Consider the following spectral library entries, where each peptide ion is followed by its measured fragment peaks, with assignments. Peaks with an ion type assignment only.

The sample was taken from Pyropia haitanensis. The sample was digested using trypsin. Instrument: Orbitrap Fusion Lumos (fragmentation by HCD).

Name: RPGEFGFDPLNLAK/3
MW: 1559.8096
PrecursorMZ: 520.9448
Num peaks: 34
147.112 5 y1
177.102 12 int FG-CO
183.148 6 int PL-CO
200.139 4 y2-H2O
205.097 6 int FG
211.143 5 int PL
218.148 9 y2
228.134 6 int LN
235.106 3 int FD-CO
254.161 5 b2
263.103 9 int FD
320.126 6 int GFD
322.663 3 b6(2+)
325.187 17 int PLN
328.211 40 y6(2+)
331.236 4 y3
396.200 4 b7(2+)
412.230 7 a4
438.273 8 int PLNL
440.223 35 b4
445.277 17 y4
509.308 7 int PLNLA
558.360 15 y5
587.296 19 b5
616.318 15 a6
626.301 6 b6-H2O
638.383 4 y6-NH3
644.316 100 b6
655.415 89 y6
763.388 19 a7
770.439 25 y7
791.384 22 b7
889.387 4 b8-NH3
906.410 34 b8
Estimated probability: 99%

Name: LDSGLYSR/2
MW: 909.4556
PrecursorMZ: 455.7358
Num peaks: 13
136.075 20 imm(Y)
175.119 13 y1
201.123 27 a2
229.118 22 b2
245.126 6 y2-NH3
258.148 5 int SGL
262.150 10 y2
425.216 24 y3
538.301 8 y4
595.323 29 y5
682.354 100 y6
779.375 14 y7-H2O
797.383 57 y7
Estimated probability: 99%

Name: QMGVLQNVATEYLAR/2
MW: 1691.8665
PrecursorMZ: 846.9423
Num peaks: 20
175.118 25 y1
232.113 22 a2
260.104 21 b2
300.102 11 b3-NH3
317.129 28 b3
398.183 22 b4-H2O
399.178 29 b4-NH3
511.278 11 b5-H2O
512.262 13 b5-NH3
522.307 19 y4
752.393 29 y6
823.438 100 y7
837.934 35 p-H2O(2+)
838.441 57 p-NH3(2+)
922.505 32 y8
1036.546 74 y9
1147.583 30 y10-NH3
1164.603 90 y10
1277.687 85 y11
1433.777 56 y13
Estimated probability: 99%

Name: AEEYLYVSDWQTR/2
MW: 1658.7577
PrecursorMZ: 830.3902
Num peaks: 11
159.094 19 imm(W)
175.120 15 y1
201.087 33 b2
330.130 28 b3
493.194 18 b4
590.311 36 y4
705.341 18 y5
792.366 66 y6
891.441 63 y7
1054.505 100 y8
1167.586 44 y9
Estimated probability: 99%